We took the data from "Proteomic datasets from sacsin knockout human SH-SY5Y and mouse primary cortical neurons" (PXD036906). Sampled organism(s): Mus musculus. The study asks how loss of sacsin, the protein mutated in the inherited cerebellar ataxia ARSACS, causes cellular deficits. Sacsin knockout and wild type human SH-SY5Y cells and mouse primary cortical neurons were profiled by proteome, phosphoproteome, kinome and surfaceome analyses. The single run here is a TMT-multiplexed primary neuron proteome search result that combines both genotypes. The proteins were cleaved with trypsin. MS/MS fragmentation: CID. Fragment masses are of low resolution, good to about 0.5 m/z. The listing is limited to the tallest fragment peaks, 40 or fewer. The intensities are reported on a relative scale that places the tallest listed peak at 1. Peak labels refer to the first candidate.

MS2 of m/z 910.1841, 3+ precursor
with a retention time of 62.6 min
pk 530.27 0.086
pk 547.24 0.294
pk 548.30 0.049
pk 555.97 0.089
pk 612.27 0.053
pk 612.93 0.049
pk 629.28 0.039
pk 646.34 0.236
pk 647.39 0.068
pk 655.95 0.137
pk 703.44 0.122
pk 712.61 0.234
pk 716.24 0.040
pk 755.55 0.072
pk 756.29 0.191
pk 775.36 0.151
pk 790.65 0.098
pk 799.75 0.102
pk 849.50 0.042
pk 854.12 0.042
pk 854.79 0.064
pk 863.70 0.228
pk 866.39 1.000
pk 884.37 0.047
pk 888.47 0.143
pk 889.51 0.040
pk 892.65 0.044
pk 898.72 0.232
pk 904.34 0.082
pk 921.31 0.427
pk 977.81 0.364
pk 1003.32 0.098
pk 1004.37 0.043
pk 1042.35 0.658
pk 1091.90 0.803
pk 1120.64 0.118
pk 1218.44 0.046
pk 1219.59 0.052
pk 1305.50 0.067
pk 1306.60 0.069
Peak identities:
  866.39 b18(3+) or b4-18
  1091.90 b16(2+)
  1042.35 b15(2+)
  921.31 b13(2+)
  977.81 b14(2+)
  547.24 y3
  646.34 y4
  712.61 b9(2+)
  863.70 b12(2+)
  756.29 b10(2+)
  775.36 y5
  888.47 y6
  655.95 b8(2+)
  703.44 b9-18(2+)
  799.75 b11(2+)
  790.65 b11-18(2+) or y18(3+)
  555.97 b6(2+)
  530.27 y3-17
  904.34 prec-18(3+)
  1306.60 y10+i
  647.39 y4+i
  1305.50 y10
  612.27 b7(2+)
  548.30 y3+i
  884.37 b4
  1218.44 y9
  889.51 y6+i
  716.24 b2
  629.28 y4-17
Ranking:
1. (+229.16)-EK(+229.16)PAPELSLSSQDLEVGK(+229.16)N 99%
Elemental formula: C111[13C]12H205N26[15N]3O39
Backbone bonds with an ion: 13 of 18
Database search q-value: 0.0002
Precursor neutral mass: 2727.530 Da